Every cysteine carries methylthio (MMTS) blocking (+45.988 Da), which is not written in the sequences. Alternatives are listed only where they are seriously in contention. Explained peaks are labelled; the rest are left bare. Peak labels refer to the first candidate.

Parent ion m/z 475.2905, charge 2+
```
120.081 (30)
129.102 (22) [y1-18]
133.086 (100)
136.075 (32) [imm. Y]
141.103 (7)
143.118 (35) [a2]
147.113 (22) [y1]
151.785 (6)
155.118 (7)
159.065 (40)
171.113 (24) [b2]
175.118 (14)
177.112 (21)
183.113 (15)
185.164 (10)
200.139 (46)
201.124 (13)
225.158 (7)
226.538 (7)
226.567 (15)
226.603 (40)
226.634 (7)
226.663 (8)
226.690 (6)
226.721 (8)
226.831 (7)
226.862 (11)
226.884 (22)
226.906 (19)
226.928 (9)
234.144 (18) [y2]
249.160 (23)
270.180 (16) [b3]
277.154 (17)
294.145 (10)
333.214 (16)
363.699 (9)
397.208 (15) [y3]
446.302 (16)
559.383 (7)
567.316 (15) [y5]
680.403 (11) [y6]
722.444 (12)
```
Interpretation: GLVLGIYSK
Chance of being right: 0.99
Molecular formula: C45H76N10O12
Calculated monoisotopic mass: 948.5644 Da
Explained intensity: 26%
Backbone bonds with an ion: 6 of 8
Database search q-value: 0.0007
From protein: Cytosol aminopeptidase (LAP3, P28838)
Neutral mass: 948.566 Da
Order taken from the database: G1-L2, G5-I6

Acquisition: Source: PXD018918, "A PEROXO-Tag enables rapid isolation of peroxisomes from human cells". The sample was obtained from Homo sapiens. Recorded for this sample: strain: HEK293T; material: peroxisome immunoprecipitate; extract: anti-HA immunoprecipitation (PEROXO-IP); pool: Control-PEROXO and HA-PEROXO cells combined, high pH fractionated. For digestion, trypsin was used. Instrument used: Q Exactive HF-X.